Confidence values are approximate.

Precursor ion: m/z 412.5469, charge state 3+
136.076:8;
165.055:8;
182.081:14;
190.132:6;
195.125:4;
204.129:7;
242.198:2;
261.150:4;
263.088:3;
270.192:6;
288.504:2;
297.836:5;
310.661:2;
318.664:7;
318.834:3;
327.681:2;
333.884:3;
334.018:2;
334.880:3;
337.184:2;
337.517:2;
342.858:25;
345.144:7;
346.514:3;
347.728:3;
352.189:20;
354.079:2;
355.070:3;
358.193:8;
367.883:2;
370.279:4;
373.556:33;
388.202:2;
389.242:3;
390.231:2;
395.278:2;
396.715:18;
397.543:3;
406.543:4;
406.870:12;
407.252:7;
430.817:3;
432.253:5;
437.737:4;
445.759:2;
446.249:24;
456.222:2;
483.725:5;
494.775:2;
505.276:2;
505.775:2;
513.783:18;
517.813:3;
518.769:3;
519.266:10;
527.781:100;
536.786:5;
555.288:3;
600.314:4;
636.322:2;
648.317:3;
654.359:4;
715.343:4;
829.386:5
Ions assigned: 136.076 [imm. Y]; 182.081 [y1]; 195.125 [b3-H2O++]; 204.129 [b3++]; 242.198 [a2]; 261.150 [b4++]; 270.192 [b2]; 318.664 [b5++]; 345.144 [y2]; 388.202 [b6-NH3++]; 389.242 [b3-H2O]; 396.715 [b6++]; 406.543 [p-H2O+++]; 406.870 [p-NH3+++]; 407.252 [b3]; 437.737 [b7-NH3++]; 446.249 [b7++]; 483.725 [y7++]; 519.266 [b8-NH3++]; 527.781 [b8++]; 600.314 [y4]; 636.322 [b5]; 715.343 [y5]; 829.386 [y6]
Interpretation: RLHNDRVYY
Estimated probability: 0.99
Close rivals: -
PTMs: none
Molecular formula: C55H82N18O15
Monoisotopic mass: 1234.6207 Da
Precursor error: -1.5 ppm
Share of listed intensity explained: 56%
Bond coverage: 7 of 8
From protein: 60S ribosome subunit biogenesis protein NIP7 homolog (NIP7, Q9Y221)
Residues: 38-46
Observed mass: 1234.619 Da

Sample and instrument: organism=Homo sapiens. Sample details: material: peripheral blood mononuclear cells; clinical group: acute myeloid leukemia; extract: HLA-bound peptides (immunoprecipitation). The peptides went into the measurement without being digested by a protease. Fragmentation by CID.